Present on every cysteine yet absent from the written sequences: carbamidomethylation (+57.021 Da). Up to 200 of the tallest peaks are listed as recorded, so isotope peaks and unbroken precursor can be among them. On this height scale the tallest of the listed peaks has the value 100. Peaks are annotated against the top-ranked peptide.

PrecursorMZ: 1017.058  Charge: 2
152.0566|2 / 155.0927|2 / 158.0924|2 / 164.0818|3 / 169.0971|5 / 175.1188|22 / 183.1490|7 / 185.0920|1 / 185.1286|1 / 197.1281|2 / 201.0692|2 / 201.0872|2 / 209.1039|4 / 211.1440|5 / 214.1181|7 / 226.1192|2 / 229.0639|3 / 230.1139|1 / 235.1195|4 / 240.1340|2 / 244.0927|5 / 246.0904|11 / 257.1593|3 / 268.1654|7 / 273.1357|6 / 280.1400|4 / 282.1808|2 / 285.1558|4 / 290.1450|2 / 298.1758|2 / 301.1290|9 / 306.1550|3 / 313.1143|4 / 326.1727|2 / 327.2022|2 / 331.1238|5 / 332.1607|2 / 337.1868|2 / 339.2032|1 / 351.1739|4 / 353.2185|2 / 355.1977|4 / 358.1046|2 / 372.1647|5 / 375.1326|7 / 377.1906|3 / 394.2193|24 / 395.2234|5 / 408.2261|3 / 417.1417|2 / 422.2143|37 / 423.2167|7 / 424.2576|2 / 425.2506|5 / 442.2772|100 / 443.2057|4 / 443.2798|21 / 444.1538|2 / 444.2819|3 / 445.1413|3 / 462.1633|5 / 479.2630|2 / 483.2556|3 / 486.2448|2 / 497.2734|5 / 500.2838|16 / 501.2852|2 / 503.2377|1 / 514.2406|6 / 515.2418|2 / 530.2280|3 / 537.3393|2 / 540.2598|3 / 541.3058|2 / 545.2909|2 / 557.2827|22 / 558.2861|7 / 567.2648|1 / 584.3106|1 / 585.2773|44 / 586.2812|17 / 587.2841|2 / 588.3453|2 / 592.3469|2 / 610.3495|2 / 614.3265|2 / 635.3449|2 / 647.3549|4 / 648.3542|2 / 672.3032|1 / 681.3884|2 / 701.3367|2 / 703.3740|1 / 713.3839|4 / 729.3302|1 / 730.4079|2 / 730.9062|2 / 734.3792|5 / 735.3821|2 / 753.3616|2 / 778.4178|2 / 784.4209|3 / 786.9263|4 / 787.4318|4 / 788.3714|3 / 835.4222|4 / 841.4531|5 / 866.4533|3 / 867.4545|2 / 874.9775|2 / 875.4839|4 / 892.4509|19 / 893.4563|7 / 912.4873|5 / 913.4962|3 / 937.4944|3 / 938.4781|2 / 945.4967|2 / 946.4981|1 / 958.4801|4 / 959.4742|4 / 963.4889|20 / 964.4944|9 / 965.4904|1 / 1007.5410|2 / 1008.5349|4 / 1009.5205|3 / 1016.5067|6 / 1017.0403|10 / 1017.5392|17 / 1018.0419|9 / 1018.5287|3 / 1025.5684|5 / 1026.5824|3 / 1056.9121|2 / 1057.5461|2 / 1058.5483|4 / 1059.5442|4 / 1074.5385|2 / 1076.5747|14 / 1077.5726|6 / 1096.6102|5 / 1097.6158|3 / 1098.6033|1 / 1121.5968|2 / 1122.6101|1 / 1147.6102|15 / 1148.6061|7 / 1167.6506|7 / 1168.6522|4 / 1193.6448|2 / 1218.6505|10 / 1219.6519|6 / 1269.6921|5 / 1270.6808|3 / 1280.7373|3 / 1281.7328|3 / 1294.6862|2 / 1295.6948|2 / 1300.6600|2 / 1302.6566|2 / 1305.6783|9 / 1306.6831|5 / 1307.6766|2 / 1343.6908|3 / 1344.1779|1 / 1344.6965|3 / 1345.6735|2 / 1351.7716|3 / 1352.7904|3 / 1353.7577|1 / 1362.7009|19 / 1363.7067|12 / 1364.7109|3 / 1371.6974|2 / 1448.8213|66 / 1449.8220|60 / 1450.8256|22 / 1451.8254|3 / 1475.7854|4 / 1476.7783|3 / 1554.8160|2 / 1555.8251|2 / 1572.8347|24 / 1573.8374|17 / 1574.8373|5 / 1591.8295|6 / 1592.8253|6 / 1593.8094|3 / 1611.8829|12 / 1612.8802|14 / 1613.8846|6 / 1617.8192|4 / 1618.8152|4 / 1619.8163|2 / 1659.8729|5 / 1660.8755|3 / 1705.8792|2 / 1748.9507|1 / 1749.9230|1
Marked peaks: 158.0924 = y1-NH3 | 169.0971 = int(PA) | 175.1188 = y1 | 185.1286 = int(AL) | 209.1039 = int(AH) | 214.1181 = b3 | 257.1593 = y2-NH3 | 268.1654 = int(PAV) | 273.1357 = int(HY-CO) | 280.1400 = int(AAH) | 282.1808 = int(PAL) | 285.1558 = b4 | 301.1290 = int(HY) | 327.2022 = int(ALAA) | 332.1607 = int(YPA) | 353.2185 = int(PALA) | 372.1647 = int(AHY) | 394.2193 = a5 | 395.2234 = a5 13C | 422.2143 = b5 | 423.2167 = b5 13C | 424.2576 = int(PALAA) | 425.2506 = y4-NH3 | 442.2772 = y4 | 443.2057 = int(AAHY) | 443.2798 = y4 13C | 444.2819 = y4 13C2 | 537.3393 = int(PALAAL) | 557.2827 = a6 | 558.2861 = a6 13C | 567.2648 = b6-H2O | 585.2773 = b6 | 586.2812 = b6 13C | 587.2841 = b6 13C2 | 614.3265 = y6 | 753.3616 = b8 | 784.4209 = y8 | 841.4531 = y9 | 866.4533 = b9 | 867.4545 = b9 13C | 874.9775 = y18++ | 875.4839 = y18++ 13C | 912.4873 = y10 | 913.4962 = y10 13C | 937.4944 = b10 | 1008.5349 = b11 | 1025.5684 = y11 | 1096.6102 = y12 | 1097.6158 = y12 13C | 1121.5968 = b12 | 1122.6101 = b12 13C | 1167.6506 = y13 | 1168.6522 = y13 13C | 1280.7373 = y14 | 1281.7328 = y14 13C | 1351.7716 = y15 | 1448.8213 = y16 | 1449.8220 = y16 13C | 1450.8256 = y16 13C2 | 1451.8254 = y16 13C3 | 1591.8295 = b18 | 1592.8253 = b18 13C | 1611.8829 = y17 | 1612.8802 = y17 13C | 1613.8846 = y17 13C2 | 1748.9507 = y18
Best match: AAAAHYPALAALAGGIGDPAVR
Estimated probability: 90%
Modified residues: none | Elemental formula: C91H145N27O26 | Calculated mass: 2032.0854 Da | Share of listed intensity explained: 54% | Bonds covered: 15 of 21 | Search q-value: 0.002 | Protein match: Carbon monoxide dehydrogenase, medium subunit, putative (SPO1520, Q5LT94) | Protein's organism: Ruegeria pomeroyi

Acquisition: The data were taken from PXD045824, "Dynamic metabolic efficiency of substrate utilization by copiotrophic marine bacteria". Species in the dataset: Alteromonas macleodii and Ruegeria pomeroyi DSS-3. Digestion was done with trypsin. Source instrument: Orbitrap Fusion.